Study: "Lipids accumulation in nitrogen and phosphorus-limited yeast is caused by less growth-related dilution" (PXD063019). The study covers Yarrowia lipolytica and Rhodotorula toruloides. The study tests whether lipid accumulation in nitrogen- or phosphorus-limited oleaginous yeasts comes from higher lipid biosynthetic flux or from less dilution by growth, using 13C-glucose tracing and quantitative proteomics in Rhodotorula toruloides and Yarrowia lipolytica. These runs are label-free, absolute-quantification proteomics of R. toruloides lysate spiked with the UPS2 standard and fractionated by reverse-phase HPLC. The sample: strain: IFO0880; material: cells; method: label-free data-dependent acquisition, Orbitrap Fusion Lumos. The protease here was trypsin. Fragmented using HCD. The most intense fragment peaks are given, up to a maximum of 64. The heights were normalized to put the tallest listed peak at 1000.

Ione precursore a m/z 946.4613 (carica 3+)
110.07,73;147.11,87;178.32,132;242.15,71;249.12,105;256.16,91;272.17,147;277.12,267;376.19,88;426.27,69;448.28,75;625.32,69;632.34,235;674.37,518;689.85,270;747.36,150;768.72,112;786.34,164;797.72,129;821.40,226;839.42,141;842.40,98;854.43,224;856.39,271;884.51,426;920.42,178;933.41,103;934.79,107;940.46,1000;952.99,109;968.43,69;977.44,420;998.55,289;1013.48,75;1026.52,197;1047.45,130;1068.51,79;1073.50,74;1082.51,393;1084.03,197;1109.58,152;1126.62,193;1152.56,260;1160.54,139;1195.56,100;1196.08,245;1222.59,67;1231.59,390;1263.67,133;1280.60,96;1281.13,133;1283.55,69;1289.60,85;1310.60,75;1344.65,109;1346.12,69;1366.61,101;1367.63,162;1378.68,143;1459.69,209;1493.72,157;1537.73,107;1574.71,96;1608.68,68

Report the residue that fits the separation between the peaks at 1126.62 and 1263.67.
A gap of 137.05 fits histidine (H), residue mass 137.06.

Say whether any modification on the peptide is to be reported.
Yes, the peptide bears deamidation on N15.

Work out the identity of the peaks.
147.11: y1, 448.28: y4, 674.37: y6, 884.51: y8, 998.55: y9, 1126.62: y10, 1263.67: y11, 632.34: y11++, 1378.68: y12, 689.85: y12++, 1493.72: y13, 747.36: y13++, 839.42: y15++, 952.99: y18++, 1026.52: y19++, 1084.03: y20++, 1152.56: y21++, 1196.08: y22++, 821.40: y23+++, 1281.13: y24++, 854.43: y24+++, 277.12: b2, 376.19: b3, 786.34: b7, 933.41: b8, 1047.45: b10, 1160.54: b11, 1231.59: b12, 1344.65: b13, 1459.69: b14, 1574.71: b15, 856.39: b16++, 920.42: b17++, 977.44: b18++, 1082.51: b20++, 1195.56: b22++, 1289.60: b24++, 1346.12: b25++, 1109.58: y10-NH3, 1222.59: y23-H2O++, 968.43: b18-H2O++, 1073.50: b20-H2O++, 1280.60: b24-H2O++, 249.12: a2, 940.46: prec-H2O+++, 242.15: internal GIA, 625.32: internal PLPEST, 110.07: immonium H

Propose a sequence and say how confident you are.
FEVASHDFGGIAIDN[Deamidated]HQNPLPESTLK 99%